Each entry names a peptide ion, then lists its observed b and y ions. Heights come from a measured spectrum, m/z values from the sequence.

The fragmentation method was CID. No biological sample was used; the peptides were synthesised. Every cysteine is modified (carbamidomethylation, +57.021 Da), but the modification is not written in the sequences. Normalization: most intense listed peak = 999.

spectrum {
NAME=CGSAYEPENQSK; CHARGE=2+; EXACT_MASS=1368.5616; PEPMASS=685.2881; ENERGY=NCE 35
218.059   29 <b2>
234.145   16 <y2>
305.091   72 <b3>
362.203   14 <y3>
376.129   64 <b4>
416.196   5 <y7^2>
476.246   70 <y4>
497.727   10 <y8^2>
539.192   129 <b5>
576.762   20 <y10^2>
605.273   21 <y11^2>
605.289   21 <y5>
668.234   394 <b6>
702.342   999 <y6>
765.287   6 <b7>
831.384   467 <y7>
894.330   42 <b8>
994.448   368 <y8>
1008.373   14 <b9>
1065.485   142 <y9>
1136.431   41 <b10>
1152.517   79 <y10>
1209.538   8 <y11>
1223.463   18 <b11>
}

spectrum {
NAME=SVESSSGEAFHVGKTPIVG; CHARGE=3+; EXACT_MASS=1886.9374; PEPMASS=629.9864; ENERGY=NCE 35
187.108   29 <b2>
288.192   5 <y3>
316.150   22 <b3>
336.208   1 <y7^2>
385.245   16 <y4>
403.182   22 <b4>
454.272   30 <y9^2>
486.292   11 <y5>
490.214   11 <b5>
527.806   35 <y10^2>
563.324   50 <y11^2>
577.246   22 <b6>
609.275   18 <b12^2>
614.387   31 <y6>
656.356   122 <y13^2>
671.409   17 <y7>
699.872   140 <y14^2>
701.833   15 <b14^2>
743.388   116 <y15^2>
752.357   7 <b15^2>
763.310   5 <b8>
770.477   16 <y8>
786.904   332 <y16^2>
834.348   16 <b9>
851.426   999 <y17^2>
857.426   64 <b17^2>
906.960   7 <b18^2>
981.416   4 <b10>
1054.604   6 <y10>
1118.475   1 <b11>
1125.641   1 <y11>
1217.543   1 <b12>
}

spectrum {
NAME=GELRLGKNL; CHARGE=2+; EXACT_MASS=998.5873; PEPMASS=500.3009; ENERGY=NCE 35
187.071   64 <b2>
216.134   2 <y4^2>
246.145   152 <y2>
285.174   1 <b5^2>
300.155   16 <b3>
350.727   63 <y6^2>
374.240   45 <y3>
377.732   126 <b7^2>
407.269   999 <y7^2>
431.261   51 <y4>
434.754   976 <b8^2>
456.257   172 <b4>
471.790   29 <y8^2>
544.345   61 <y5>
569.341   128 <b5>
626.362   142 <b6>
700.446   56 <y6>
754.457   793 <b7>
813.531   70 <y7>
868.500   45 <b8>
}

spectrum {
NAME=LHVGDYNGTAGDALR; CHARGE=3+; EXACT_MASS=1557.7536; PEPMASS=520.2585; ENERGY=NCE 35
175.119   11 <y1>
204.124   1 <b4^2>
251.150   131 <b2>
261.637   1 <b5^2>
266.148   1 <y5^2>
288.203   23 <y2>
301.666   81 <y6^2>
343.169   13 <b6^2>
350.219   65 <b3>
352.190   40 <y7^2>
359.240   60 <y3>
380.701   31 <y8^2>
400.190   36 <b7^2>
407.240   13 <b4>
428.701   64 <b8^2>
437.723   10 <y9^2>
474.267   78 <y4>
479.225   233 <b9^2>
514.743   999 <b10^2>
519.254   1 <y10^2>
522.267   14 <b5>
531.289   555 <y5>
543.254   42 <b11^2>
600.768   42 <b12^2>
602.326   376 <y6>
605.278   4 <y12^2>
636.286   42 <b13^2>
654.813   4 <y13^2>
685.330   36 <b6>
703.373   30 <y7>
723.342   6 <y14^2>
760.395   28 <y8>
799.373   46 <b7>
856.395   27 <b8>
957.442   32 <b9>
1028.480   1 <b10>
}

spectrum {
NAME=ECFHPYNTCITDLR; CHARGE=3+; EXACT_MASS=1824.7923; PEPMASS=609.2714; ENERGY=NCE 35
175.119   8 <y1>
202.119   1 <y3^2>
252.642   14 <y4^2>
288.203   552 <y2>
290.081   21 <b2>
309.184   51 <y5^2>
336.134   1 <b5^2>
389.200   88 <y6^2>
403.230   140 <y3>
417.666   12 <b6^2>
437.149   2 <b3>
439.724   108 <y7^2>
496.745   31 <y8^2>
504.278   999 <y4>
525.211   181 <b8^2>
574.208   97 <b4>
578.277   24 <y9^2>
617.362   650 <y5>
626.803   115 <y10^2>
661.768   128 <b10^2>
671.261   2 <b5>
695.333   39 <y11^2>
712.292   26 <b11^2>
768.867   140 <y12^2>
769.806   311 <b12^2>
777.392   276 <y6>
826.348   11 <b13^2>
834.324   14 <b6>
848.882   4 <y13^2>
878.440   74 <y7>
948.367   43 <b7>
992.483   24 <y8>
1049.415   25 <b8>
1155.546   1 <y9>
1209.445   16 <b9>
1252.599   9 <y10>
1322.529   2 <b10>
}

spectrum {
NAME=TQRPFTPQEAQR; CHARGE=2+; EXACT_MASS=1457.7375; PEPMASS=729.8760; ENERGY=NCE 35
230.114   31 <b2>
303.178   15 <y2>
364.688   3 <y6^2>
366.195   4 <b6^2>
374.215   257 <y3>
386.215   310 <b3>
415.212   3 <y7^2>
478.751   7 <b8^2>
483.267   23 <b4>
503.257   36 <y4>
537.272   32 <y9^2>
543.272   29 <b9^2>
578.791   13 <b10^2>
615.323   84 <y10^2>
630.336   45 <b5>
631.316   36 <y5>
679.352   40 <y11^2>
731.383   6 <b6>
828.436   14 <b7>
829.416   65 <y7>
956.495   67 <b8>
976.485   37 <y8>
1073.537   999 <y9>
1085.537   311 <b9>
1156.575   80 <b10>
1284.633   133 <b11>
}

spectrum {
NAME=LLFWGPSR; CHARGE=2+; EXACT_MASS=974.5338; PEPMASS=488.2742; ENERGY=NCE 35
175.119   34 <y1>
227.175   336 <b2>
262.151   9 <y2>
301.656   8 <y5^2>
359.204   214 <y3>
374.244   213 <b3>
375.190   457 <y6^2>
416.225   681 <y4>
431.732   63 <y7^2>
560.323   206 <b4>
602.305   532 <y5>
617.345   160 <b5>
714.397   12 <b6>
749.373   999 <y6>
801.429   3 <b7>
862.457   35 <y7>
}

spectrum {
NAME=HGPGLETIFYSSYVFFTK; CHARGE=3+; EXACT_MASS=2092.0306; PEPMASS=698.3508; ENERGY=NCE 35
248.160   89 <y2>
296.148   2 <b6^2>
321.186   1 <y5^2>
346.672   46 <b7^2>
349.162   6 <b4>
395.229   209 <y3>
403.214   125 <b8^2>
446.234   11 <y7^2>
462.246   42 <b5>
476.748   261 <b9^2>
489.750   41 <y8^2>
542.297   618 <y4>
558.280   573 <b10^2>
571.282   105 <y9^2>
591.289   58 <b6>
601.796   635 <b11^2>
641.366   283 <y5>
644.816   380 <y10^2>
645.312   380 <b12^2>
692.336   57 <b7>
701.358   1 <y11^2>
726.843   380 <b13^2>
751.882   14 <y12^2>
776.378   999 <b14^2>
804.429   930 <y6>
805.420   817 <b8>
816.403   7 <y13^2>
849.912   484 <b15^2>
872.945   4 <y14^2>
891.461   492 <y7>
901.456   20 <y15^2>
923.446   548 <b16^2>
949.982   7 <y16^2>
952.489   271 <b9>
978.493   338 <y8>
1115.552   49 <b10>
1141.556   156 <y9>
1202.584   8 <b11>
1288.625   102 <y10>
1289.616   88 <b12>
1401.709   1 <y11>
1452.679   8 <b13>
}

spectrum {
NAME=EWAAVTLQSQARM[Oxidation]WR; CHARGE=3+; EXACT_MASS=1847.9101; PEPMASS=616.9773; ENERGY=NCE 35
175.119   2 <y1>
181.103   1 <y2^2>
316.129   7 <b2>
332.671   4 <y4^2>
361.198   4 <y2>
368.190   11 <y5^2>
387.166   6 <b3>
432.219   22 <y6^2>
458.203   6 <b4>
475.735   30 <y7^2>
508.234   10 <y3>
539.764   280 <y8^2>
557.272   15 <b5>
596.306   160 <y9^2>
646.830   999 <y10^2>
658.320   3 <b6>
664.335   5 <y4>
671.349   1 <b12^2>
696.364   556 <y11^2>
731.883   178 <y12^2>
735.372   32 <y5>
767.401   155 <y13^2>
771.404   4 <b7>
837.906   4 <b14^2>
860.441   7 <y14^2>
863.430   3 <y6>
899.462   2 <b8>
950.463   1 <y7>
986.494   3 <b9>
1078.521   1 <y8>
1114.553   1 <b10>
1462.758   1 <y12>
}

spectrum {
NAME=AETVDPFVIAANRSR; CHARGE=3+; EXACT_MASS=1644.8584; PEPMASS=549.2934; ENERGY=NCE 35
175.119   22 <y1>
201.087   119 <b2>
262.151   15 <y2>
302.135   37 <b3>
302.170   37 <y5^2>
394.230   26 <y7^2>
401.203   21 <b4>
418.252   13 <y3>
443.764   9 <y8^2>
516.230   38 <b5>
517.299   44 <y9^2>
532.295   50 <y4>
565.825   282 <y10^2>
603.332   19 <y5>
613.283   9 <b6>
623.339   402 <y11^2>
672.873   220 <y12^2>
674.369   35 <y6>
723.397   999 <y13^2>
736.381   11 <b14^2>
760.351   2 <b7>
787.453   20 <y7>
787.918   20 <y14^2>
859.420   1 <b8>
886.522   9 <y8>
972.504   1 <b9>
1043.541   1 <b10>
1130.643   1 <y10>
1228.621   1 <b12>
}